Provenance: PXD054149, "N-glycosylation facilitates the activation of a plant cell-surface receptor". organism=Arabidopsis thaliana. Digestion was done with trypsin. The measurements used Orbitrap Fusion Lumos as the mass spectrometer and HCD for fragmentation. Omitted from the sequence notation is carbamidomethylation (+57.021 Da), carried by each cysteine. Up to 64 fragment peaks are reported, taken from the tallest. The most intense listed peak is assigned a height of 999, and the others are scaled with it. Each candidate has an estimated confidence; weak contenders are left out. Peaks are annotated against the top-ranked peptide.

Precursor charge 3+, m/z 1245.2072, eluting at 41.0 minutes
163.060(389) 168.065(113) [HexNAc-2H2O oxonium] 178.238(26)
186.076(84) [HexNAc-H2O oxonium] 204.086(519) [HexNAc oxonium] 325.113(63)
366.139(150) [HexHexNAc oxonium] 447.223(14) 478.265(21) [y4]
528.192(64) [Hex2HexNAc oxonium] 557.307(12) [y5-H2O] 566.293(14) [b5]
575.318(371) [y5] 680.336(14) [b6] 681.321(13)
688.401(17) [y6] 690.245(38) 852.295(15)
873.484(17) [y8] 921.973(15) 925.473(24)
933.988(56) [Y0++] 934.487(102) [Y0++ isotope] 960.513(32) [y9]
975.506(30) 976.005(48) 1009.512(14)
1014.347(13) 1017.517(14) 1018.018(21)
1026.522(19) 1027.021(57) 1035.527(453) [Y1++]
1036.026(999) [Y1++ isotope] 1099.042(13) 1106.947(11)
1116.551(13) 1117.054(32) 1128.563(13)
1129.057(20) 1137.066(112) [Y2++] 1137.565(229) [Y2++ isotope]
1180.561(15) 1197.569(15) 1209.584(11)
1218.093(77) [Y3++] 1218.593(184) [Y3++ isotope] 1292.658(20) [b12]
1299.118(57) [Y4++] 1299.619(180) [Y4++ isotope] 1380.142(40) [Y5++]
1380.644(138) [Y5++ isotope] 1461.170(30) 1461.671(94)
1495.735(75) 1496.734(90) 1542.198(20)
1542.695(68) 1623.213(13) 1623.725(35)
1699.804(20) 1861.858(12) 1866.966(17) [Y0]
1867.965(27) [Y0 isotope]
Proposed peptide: LDLSHNN(HexNAc2Hex9)LSGQIPPSFK selected as M+2
Posterior probability: 90%
Bonds covered: 7 of 16
Neutral mass: 3732.600 Da (M+2 peak)